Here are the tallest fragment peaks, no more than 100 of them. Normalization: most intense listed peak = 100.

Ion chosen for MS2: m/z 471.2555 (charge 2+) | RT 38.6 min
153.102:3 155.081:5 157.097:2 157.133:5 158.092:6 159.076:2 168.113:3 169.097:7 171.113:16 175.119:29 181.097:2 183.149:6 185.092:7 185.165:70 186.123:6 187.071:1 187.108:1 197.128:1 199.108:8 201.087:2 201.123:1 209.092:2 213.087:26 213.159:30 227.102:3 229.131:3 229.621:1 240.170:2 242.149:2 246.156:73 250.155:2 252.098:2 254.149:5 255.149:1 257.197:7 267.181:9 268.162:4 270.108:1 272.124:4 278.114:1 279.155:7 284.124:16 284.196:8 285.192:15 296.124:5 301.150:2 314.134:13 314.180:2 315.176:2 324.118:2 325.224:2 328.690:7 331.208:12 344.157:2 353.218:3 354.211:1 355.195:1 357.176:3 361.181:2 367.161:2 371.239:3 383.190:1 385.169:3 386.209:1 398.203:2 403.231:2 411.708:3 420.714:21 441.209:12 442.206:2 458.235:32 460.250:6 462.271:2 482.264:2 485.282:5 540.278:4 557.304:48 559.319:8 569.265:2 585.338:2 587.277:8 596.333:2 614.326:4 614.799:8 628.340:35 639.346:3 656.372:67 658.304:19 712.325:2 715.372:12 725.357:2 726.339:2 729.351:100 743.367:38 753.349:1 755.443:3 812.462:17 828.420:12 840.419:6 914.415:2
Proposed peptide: IVAAEPDAR 99%
Mods: none; Molecular formula: C40H68N12O14; Precursor error: -1.4 ppm
Matched peaks: {"y1-17": 158.09, "internal DA-28": 159.08, "internal VA": 171.11, "y1": 175.12, "internal PD-28": 185.09, "a2": 185.17, "internal DA": 187.07, "internal AE": 201.09, "internal EP-18": 209.09, "internal PD": 213.09, "b2": 213.16, "internal EP": 227.10, "y2-17": 229.13, "y4^2+": 229.62, "internal VAA": 242.15, "y2": 246.16, "internal AAE": 272.12, "internal PDA": 284.12, "b3": 284.20, "y3-17": 344.16, "y3": 361.18, "y4-17": 441.21, "y4": 458.24, "y5-18": 569.27, "y5": 587.28, "y7-17": 712.33, "y7": 729.35, "y8": 828.42}
Probable second peptide in the scan: TPDAPEGVR, charge 2, m/z 471.24; its peaks: b2 199.11, b3 314.13, y3 331.21, b4 385.17, y4 460.25, y5 557.30, y6 628.34, y7 743.37, y8 840.42

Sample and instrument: The study covers Alteromonas macleodii and Ruegeria pomeroyi DSS-3. Conditions of this sample: strain: DSS-3; material: cells; medium: acetate. The peptides result from digestion with trypsin. Acquisition instrument: Orbitrap Fusion.